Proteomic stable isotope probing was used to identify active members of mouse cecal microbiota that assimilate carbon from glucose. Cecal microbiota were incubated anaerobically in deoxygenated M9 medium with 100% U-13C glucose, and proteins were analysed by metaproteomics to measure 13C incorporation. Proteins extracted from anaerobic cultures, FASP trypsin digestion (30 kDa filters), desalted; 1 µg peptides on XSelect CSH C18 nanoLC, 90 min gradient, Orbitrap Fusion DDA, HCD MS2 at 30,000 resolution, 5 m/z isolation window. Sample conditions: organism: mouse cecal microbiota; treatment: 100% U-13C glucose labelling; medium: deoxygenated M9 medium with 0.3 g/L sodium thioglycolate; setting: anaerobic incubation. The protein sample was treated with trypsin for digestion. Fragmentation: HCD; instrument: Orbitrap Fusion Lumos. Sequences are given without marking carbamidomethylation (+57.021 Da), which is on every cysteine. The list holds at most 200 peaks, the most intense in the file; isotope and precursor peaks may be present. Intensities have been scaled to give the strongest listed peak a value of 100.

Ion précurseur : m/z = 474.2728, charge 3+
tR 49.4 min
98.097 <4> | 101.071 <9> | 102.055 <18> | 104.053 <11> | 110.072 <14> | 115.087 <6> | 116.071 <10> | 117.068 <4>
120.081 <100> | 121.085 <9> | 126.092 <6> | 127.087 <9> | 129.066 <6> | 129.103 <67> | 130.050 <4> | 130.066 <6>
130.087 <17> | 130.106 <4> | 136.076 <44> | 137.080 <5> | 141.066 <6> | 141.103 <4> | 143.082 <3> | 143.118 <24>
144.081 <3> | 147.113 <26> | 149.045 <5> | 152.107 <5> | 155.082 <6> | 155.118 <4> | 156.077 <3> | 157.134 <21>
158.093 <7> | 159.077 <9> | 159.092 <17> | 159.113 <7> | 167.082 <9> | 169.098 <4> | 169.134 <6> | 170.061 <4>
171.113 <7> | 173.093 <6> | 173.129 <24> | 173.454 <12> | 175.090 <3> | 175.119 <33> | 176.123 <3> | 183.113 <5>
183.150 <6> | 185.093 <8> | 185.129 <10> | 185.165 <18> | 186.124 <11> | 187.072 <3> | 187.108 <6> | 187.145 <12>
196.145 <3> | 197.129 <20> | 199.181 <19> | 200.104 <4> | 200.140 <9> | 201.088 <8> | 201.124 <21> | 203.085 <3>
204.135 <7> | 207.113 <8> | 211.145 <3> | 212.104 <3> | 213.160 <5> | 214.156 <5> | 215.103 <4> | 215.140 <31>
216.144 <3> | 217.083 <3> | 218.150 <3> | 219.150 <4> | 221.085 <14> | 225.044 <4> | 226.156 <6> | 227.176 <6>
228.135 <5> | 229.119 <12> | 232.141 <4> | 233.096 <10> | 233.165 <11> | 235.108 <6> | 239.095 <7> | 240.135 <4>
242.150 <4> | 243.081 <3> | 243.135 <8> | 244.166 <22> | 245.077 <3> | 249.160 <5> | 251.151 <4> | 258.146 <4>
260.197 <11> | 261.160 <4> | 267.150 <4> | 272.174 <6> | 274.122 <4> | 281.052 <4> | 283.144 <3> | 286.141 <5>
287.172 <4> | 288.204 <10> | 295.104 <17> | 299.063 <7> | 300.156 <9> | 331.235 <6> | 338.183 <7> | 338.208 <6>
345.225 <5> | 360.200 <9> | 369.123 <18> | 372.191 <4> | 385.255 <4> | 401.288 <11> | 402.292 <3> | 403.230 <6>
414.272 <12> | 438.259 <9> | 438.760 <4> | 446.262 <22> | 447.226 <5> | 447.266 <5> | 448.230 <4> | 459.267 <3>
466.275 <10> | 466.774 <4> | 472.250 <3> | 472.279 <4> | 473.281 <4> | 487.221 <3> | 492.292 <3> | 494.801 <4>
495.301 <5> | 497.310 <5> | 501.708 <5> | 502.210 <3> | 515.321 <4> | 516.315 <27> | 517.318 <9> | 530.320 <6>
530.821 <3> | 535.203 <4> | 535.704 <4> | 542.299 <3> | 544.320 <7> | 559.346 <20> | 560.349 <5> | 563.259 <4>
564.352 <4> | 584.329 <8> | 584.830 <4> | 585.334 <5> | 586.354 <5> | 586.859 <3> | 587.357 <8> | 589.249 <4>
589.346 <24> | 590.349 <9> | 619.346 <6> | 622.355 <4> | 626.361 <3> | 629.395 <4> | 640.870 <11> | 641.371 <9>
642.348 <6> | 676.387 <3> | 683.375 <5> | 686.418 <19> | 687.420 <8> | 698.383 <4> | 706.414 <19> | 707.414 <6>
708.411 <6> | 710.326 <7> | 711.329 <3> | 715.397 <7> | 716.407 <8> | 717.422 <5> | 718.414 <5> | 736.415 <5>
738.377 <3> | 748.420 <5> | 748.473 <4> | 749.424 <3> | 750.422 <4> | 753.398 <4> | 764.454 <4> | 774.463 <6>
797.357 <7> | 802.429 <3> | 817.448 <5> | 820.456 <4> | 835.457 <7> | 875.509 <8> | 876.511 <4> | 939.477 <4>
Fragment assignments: 102.055 = immonium E, 120.081 = immonium F, 121.085 = immonium F M+1, 129.103 = y1-H2O, 130.087 = y1-NH3, 147.113 = y1, 183.113 = b2-NH3, 200.140 = b2, 249.160 = b5-H2O^2+, 260.197 = y2, 300.156 = IDA internal, 331.235 = y3, 414.272 = b4, 446.262 = y4, 447.226 = FIDA internal, 447.266 = y4 M+1, 497.310 = b5-H2O, 515.321 = b5, 559.346 = y5, 560.349 = y5 M+1, 586.354 = b6, 706.414 = y6, 707.414 = y6 M+1, 715.397 = b7, 817.448 = y7-H2O, 835.457 = y7
Assignment: AKLTTAEFIDAIK 0.99
Elemental formula: C65H109N15O20
Calculated mass: 1419.7973 Da
Error: -0.5 ppm
Cleavages seen: 10 of 12
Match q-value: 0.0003
Neutral mass: 1419.797 Da
Residues the ladder does not order: A1-K2, L3-T4